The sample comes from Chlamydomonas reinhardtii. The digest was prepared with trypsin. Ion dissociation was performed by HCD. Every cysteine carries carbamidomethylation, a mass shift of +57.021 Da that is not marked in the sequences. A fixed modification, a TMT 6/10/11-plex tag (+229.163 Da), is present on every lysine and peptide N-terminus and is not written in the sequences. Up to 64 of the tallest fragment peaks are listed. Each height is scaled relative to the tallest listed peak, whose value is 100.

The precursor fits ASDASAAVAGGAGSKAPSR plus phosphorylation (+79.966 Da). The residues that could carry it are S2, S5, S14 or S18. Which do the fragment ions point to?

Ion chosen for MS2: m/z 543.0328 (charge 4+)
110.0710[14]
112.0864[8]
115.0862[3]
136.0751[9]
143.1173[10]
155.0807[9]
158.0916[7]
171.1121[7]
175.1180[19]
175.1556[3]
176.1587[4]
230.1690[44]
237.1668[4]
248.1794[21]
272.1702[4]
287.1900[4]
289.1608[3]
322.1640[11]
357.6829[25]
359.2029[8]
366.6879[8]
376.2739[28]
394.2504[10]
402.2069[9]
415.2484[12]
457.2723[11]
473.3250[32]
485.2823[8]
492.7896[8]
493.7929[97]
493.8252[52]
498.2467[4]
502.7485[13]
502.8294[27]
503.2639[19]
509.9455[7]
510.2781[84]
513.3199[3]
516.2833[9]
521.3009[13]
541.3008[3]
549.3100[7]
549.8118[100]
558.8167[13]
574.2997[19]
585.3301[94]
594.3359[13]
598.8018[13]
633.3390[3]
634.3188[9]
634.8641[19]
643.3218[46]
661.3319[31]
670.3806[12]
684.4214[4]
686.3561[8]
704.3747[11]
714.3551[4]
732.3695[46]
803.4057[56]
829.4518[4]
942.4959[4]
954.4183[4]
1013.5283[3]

Answer: S14 (ASDASAAVAGGAGS(ph)KAPSR). The fragment evidence, y3 at 359.2029 and y5(2+) at 394.2504, agrees with S14 but not with S18. With the modification on S14 there is a fit to b5 at 661.3319, b6 at 732.3695 and b7 at 803.4057; with it on S5 there is not. For b5 at 661.3319, b6 at 732.3695 and b7 at 803.4057, S14 gives a match and placement on S2 gives none.

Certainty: 0.98
Ions assigned: 549.8118 = y10-H3PO4(2+), 585.3301 = y11-H3PO4(2+), 803.4057 = b7, 732.3695 = b6, 643.3218 = b5-H2O, 230.1690 = whole tag, 661.3319 = b5, 634.8641 = y12-H3PO4(2+), 503.2639 = b3, 574.2997 = b4, 175.1180 = y1, 598.8018 = y10(2+), 521.3009 = y9-H3PO4(2+), 670.3806 = y13-H3PO4(2+), 457.2723 = y7-H3PO4(2+), 704.3747 = a6, 394.2504 = y5(2+), 143.1173 = internal AV-CO, 634.3188 = y11(2+), 112.0864 = immonium R-NH3, 359.2029 = y3, 492.7896 = y8-H3PO4(2+), 158.0916 = y1-NH3, 171.1121 = internal AV, 714.3551 = b6-H2O, 633.3390 = a5